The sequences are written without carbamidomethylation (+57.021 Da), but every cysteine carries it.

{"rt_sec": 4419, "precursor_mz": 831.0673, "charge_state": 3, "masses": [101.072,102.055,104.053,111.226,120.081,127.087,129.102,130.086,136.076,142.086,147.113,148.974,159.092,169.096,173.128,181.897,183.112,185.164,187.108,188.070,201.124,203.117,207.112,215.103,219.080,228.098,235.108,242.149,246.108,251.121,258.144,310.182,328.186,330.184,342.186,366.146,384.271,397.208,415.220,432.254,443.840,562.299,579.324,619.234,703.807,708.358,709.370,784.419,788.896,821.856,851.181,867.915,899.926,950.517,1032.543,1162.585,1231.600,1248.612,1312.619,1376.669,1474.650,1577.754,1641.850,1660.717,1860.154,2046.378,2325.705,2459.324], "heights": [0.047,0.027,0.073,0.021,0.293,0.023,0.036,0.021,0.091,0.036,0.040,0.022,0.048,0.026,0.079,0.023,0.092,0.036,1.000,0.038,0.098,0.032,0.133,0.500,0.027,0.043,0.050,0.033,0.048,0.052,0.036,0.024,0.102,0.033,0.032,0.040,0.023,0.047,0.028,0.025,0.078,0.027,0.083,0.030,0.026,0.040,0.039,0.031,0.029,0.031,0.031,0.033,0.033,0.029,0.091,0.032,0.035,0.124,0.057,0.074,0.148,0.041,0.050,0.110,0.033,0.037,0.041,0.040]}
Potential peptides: {"DVLSFMSASLQSEM[+15.9949]LQEFREK": "90%"}
Mods: oxidation on M14 | Chemical formula: C107H171N27O37S2 | Monoisotopic mass: 2490.1771 Da | Mass error: +1.2 ppm | Matched intensity: 65% | Backbone bonds with an ion: 8 of 20 | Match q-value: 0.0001 | Protein match: CheR methyltransferase, SAM binding domain protein (cheR, A0A0B7GXL6) | Residues: 392-412 | Observed mass: 2490.180 Da
Explained peaks:
ion	m/z
immonium Q	101.072
immonium E	102.055
immonium M	104.053
immonium F	120.081
y_1-H2O	129.102
y_1-NH3	130.086
y_1	147.113
internal LS-CO	173.128
internal LS-H2O	183.112
a_2	187.108
internal LS	201.124
internal SF-CO	207.112
b_2	215.103
internal MS	219.080
internal SAS-H2O	228.098
internal SF	235.108
internal LQ	242.149
internal SAS	246.108
y_2-H2O	258.144
b_3	328.186
internal SFM	366.146
b_4-H2O	397.208
b_4	415.220
y_3	432.254
y_4-NH3	562.299
y_4	579.324
y_15^2	899.926
y_8-CH4SO	1032.543
y_10	1312.619

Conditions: Conditions of this sample: material: cell pellet. The protein sample was treated with trypsin for digestion. These spectra were measured on Q Exactive.